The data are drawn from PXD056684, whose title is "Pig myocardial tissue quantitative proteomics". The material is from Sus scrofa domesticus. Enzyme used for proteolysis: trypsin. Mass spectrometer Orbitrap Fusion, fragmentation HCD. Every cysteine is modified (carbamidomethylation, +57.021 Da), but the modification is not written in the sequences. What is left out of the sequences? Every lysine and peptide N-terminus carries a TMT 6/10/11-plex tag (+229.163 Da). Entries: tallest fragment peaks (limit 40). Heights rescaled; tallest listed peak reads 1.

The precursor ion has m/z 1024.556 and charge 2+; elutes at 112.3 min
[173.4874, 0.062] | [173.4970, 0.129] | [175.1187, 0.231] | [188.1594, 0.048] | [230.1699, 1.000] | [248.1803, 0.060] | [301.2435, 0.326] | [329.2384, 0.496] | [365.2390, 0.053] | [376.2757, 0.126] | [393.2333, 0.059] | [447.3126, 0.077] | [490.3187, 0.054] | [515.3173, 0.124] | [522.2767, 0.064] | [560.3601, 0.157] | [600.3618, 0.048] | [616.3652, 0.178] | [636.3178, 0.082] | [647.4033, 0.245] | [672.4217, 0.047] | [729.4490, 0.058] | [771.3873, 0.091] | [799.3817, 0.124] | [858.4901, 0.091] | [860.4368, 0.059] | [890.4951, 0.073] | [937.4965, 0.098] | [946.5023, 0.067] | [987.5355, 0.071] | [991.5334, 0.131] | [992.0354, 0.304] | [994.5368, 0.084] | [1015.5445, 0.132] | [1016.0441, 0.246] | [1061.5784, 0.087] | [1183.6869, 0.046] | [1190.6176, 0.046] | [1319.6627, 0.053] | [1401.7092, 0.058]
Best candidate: VWTIEEGELDKDR
Assignment confidence: 0.99
Next best: none in contention
Calculated mass: 2047.0992 Da | Matched intensity: 64% | Bonds covered: 8 of 12 | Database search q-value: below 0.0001 | Measured neutral mass: 2047.097 Da | Order not fixed by the main ion series: G7-D10, K11-D12
Fragment ions: 175.1187 y1, 647.4033 y3, 1061.5784 y7, 1190.6176 y8, 1319.6627 y9, 860.4368 y12 2+, 329.2384 b1, 515.3173 b2, 616.3652 b3, 729.4490 b4, 858.4901 b5, 987.5355 b6, 1401.7092 b10, 937.4965 b12 2+, 301.2435 a1, 1015.5445 p-H2O 2+, 1016.0441 p-NH3 2+, 230.1699 intact tag